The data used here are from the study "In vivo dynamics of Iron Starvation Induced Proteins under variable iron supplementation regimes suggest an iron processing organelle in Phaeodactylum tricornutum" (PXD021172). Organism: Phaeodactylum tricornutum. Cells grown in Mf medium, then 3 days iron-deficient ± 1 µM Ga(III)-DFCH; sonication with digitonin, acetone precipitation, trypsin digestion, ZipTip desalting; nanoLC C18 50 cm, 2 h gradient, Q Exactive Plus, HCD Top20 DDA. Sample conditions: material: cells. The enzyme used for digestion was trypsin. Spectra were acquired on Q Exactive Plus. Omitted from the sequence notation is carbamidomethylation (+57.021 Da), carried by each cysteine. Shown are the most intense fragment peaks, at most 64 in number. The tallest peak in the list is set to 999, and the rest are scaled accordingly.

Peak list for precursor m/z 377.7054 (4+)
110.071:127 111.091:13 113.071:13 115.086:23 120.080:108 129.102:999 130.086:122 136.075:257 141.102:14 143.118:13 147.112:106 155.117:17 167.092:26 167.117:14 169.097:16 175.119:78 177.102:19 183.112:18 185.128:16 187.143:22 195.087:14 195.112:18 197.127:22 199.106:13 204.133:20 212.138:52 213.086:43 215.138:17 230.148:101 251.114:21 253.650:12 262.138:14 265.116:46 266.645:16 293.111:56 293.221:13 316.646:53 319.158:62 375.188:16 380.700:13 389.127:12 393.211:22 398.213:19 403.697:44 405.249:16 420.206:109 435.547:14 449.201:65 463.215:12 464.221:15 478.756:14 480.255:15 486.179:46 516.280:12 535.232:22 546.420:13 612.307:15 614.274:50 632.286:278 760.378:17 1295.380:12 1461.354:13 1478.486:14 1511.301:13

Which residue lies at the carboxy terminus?
Lysine, K.

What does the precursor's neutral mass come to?
1506.792 Da [(m/z − 1.00728) × 4].

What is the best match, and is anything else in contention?
LKYELTKPDTGDK - 99%

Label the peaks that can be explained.
y1-H2O (129.102), y1-NH3 (130.086), immonium Y (136.075), y1 (147.112), y2 (262.138), y6++ (316.646), y3 (319.158), internal DTGD (389.127), b3 (405.249), y4 (420.206), y9-H2O++ (478.756), internal PDTGD (486.179), b4-H2O (516.280), y5 (535.232), y6-H2O (614.274), y6 (632.286), y7 (760.378)

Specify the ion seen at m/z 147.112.
m/z 147.112 is assigned as y1, that is, the last residue (K), charge 1+.

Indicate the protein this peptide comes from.
peptidylprolyl isomerase (PHATRDRAFT_42981, B7FQ81), residues 483 to 495.